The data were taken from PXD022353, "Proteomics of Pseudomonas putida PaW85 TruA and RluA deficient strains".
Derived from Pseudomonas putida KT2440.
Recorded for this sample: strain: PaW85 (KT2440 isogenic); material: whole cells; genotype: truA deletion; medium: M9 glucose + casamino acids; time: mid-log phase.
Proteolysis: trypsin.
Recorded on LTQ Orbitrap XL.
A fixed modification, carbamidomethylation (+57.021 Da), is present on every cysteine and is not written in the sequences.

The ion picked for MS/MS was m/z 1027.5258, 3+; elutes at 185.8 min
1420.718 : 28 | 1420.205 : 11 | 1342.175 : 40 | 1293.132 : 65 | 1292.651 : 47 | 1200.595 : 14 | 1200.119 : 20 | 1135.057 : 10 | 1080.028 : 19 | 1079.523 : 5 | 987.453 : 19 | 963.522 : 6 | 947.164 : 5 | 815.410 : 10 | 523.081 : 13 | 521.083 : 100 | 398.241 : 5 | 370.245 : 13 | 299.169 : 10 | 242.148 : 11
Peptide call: LQGVVGQLQGAAHALAQSAGHVGDNAGAAQQR (very likely)
Elemental formula: C128H210N46O43
Precursor mass error: -3.4 ppm
Intensity explained: 52%
Cleavages seen: 8 of 31
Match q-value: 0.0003
Source protein: Methyl-accepting chemotaxis protein McpP (mcpP, Q88IY8)
Protein positions: 262-293
Stretches of unproven order: L1-Q2, G6-Q7, L8-Q9, G10-V22, G23-D24, N25-R32
Peak assignments: y27 2+ 1292.651, y28 2+ 1342.175, y30 2+ M+1 1420.718, y25 2+ 1200.119, y10 987.453, a4 370.245, y30 2+ 1420.205, b2 242.148, b3 299.169, y8 815.410, y24-NH3 2+ 1135.057, b10-NH3 963.522, b4 398.241, y23 2+ 1079.523